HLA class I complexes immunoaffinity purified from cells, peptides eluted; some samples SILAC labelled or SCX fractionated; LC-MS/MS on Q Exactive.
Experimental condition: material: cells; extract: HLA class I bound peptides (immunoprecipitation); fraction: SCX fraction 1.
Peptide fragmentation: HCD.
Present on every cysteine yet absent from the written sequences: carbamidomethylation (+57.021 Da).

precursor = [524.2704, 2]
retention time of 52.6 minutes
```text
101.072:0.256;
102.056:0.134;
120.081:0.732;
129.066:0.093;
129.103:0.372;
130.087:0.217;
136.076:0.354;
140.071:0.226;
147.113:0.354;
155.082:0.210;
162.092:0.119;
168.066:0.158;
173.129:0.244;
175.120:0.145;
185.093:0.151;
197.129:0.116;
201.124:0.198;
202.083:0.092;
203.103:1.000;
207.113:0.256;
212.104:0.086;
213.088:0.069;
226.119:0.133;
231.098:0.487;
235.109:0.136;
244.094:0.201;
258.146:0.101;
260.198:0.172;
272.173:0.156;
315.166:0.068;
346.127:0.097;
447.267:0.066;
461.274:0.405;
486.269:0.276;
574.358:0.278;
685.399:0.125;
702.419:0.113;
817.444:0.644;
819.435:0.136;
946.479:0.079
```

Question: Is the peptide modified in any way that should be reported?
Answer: Yes, it bears deamidation on Q2.

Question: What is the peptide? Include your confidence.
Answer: TQ[Deamidated]DQISNIK, high, 99%

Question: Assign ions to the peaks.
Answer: 101.072 = imm(Q) | 129.103 = y1-H2O | 130.087 = y1-NH3 | 147.113 = y1 | 173.129 = int(IS-CO) | 201.124 = int(IS) | 202.083 = int(SN) | 203.103 = a2 | 213.088 = b2-H2O | 231.098 = b2 | 244.094 = int(DQ) | 260.198 = y2 | 315.166 = int(ISN) | 346.127 = b3 | 461.274 = y4 | 574.358 = y5 | 702.419 = y6 | 817.444 = y7 | 946.479 = y8